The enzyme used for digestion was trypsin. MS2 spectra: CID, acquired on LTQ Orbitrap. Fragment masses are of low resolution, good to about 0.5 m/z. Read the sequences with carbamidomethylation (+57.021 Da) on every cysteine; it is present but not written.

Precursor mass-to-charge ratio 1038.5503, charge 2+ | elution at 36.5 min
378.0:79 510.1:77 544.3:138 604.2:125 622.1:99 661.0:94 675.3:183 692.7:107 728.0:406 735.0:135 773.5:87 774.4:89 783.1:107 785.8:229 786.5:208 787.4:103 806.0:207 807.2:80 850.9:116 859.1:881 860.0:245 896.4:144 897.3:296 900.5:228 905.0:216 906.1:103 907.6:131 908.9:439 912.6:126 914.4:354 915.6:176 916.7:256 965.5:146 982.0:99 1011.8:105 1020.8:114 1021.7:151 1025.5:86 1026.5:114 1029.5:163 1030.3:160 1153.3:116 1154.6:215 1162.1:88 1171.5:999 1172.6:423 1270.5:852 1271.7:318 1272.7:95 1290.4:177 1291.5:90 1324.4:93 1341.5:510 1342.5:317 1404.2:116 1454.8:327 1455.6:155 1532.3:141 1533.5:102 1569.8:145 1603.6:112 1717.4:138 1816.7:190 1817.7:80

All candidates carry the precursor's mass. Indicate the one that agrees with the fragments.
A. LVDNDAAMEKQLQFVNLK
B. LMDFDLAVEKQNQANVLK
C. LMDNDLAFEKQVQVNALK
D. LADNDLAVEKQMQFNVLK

Option: B; peptide: LMDFDLAVEKQNQANVLK. In terms of matched b and y ions, the counts are 6 for A, 26 for B, 11 for C and 8 for D.

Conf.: 99%
Fragment assignments: y5 (544.3) | b5-H2O (604.2) | b5 (622.1) | y13^2 (728.0) | b6 (735.0) | b7 (806.0) | b7 iso1 (807.2) | y15^2 (859.1) | y8-H2O (896.4) | y8-NH3 (897.3) | b16^2 (908.9) | y8 (914.4) | y8 iso1 (915.6) | b17^2 (965.5) | y17^2 (982.0) | y9-NH3 (1025.5) | prec-H2O^2 (1029.5) | y10 (1171.5) | y10 iso1 (1172.6) | y11 (1270.5) | y11 iso1 (1271.7) | b11 (1290.4) | b11 iso1 (1291.5) | y12 (1341.5) | y12 iso1 (1342.5) | y13 (1454.8) | y14 (1569.8) | b14 (1603.6) | b16 (1816.7) | b16 iso1 (1817.7)